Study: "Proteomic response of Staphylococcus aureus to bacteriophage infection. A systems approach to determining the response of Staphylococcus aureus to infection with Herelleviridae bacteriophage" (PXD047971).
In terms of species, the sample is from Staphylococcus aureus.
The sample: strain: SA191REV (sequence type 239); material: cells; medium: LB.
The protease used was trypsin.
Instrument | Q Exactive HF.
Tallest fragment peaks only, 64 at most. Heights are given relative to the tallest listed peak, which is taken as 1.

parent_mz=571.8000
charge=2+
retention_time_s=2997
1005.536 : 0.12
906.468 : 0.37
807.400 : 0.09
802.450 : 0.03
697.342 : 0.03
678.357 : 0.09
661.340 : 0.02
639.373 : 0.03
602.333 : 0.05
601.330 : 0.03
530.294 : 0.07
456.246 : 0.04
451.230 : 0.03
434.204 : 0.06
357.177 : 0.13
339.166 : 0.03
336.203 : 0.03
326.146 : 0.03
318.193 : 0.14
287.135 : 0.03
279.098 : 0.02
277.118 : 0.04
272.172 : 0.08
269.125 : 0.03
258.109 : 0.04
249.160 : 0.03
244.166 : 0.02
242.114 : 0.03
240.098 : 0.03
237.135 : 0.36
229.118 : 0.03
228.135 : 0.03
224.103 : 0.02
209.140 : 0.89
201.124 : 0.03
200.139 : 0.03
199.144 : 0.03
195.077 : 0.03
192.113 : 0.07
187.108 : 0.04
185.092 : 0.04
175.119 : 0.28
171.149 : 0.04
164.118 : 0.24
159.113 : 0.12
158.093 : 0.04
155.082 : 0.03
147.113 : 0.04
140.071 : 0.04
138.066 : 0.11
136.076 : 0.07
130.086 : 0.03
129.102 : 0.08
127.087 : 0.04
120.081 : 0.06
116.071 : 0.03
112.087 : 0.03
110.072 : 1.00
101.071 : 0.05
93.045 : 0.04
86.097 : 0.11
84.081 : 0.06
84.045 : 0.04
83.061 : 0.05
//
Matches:
1) HVVEQVFER, probability 0.99
Modifications: none
Monoisotopic mass: 1141.5880 Da
Explained intensity: 70%
Backbone bonds with an ion: 6 of 8
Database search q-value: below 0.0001
Protein match: Methionine--tRNA ligase (metG, P67578)
Species: Staphylococcus aureus
Observed mass: 1141.585 Da
Residues the ladder does not order: Q5-V6, F7-E8
Peak assignments: 175.119 (y1) | 451.230 (y3) | 678.357 (y5) | 807.400 (y6) | 906.468 (y7) | 1005.536 (y8) | 237.135 (b2) | 336.203 (b3) | 158.093 (y1-NH3) | 287.135 (y2-NH3) | 434.204 (y3-NH3) | 318.193 (b3-H2O) | 209.140 (a2) | 171.149 (internal-VV-CO) | 199.144 (internal-VV) | 200.139 (internal-QV-CO) | 201.124 (internal-VE-CO) | 228.135 (internal-QV) | 229.118 (internal-VE) | 240.098 (internal-EQ-H2O) | 258.109 (internal-EQ) | 277.118 (internal-FE) | 339.166 (internal-VEQ-H2O) | 357.177 (internal-VEQ) | 456.246 (internal-VVEQ) | 84.045 (imm E-H2O) | 101.071 (imm Q) | 110.072 (imm H) | 112.087 (imm R-NH3) | 120.081 (imm F)